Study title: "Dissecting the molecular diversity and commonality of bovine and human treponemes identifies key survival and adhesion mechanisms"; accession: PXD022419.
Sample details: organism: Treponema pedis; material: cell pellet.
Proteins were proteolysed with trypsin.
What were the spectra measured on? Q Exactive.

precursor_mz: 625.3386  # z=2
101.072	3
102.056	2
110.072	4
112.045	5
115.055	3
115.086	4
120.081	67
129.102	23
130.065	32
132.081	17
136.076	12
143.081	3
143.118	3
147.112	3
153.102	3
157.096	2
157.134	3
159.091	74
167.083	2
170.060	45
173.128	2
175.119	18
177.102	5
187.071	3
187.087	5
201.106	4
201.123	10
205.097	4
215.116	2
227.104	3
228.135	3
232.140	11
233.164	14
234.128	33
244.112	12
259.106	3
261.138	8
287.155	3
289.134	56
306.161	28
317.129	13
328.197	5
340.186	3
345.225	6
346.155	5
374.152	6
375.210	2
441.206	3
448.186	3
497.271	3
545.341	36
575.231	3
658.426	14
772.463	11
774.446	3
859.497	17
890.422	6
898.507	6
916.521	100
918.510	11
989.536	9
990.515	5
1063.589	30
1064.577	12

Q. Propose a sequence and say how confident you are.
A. WFGSNISLIGR (0.99)

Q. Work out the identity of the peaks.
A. 120.081 Imm-F, 159.091 Imm-W, 173.128 int IS-CO, 175.119 y1, 177.102 int FG-CO, 201.123 int IS, 205.097 int FG, 215.116 y2-NH3, 228.135 int NI, 232.140 y2, 259.106 int GSN, 306.161 a2, 328.197 y3-NH3, 345.225 y3, 545.341 y5, 575.231 b5-NH3, 658.426 y6, 772.463 y7, 859.497 y8, 898.507 y9-H2O, 916.521 y9, 1063.589 y10

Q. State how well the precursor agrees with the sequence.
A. Calculation gives m/z 625.3380, hence an error of +0.9 ppm.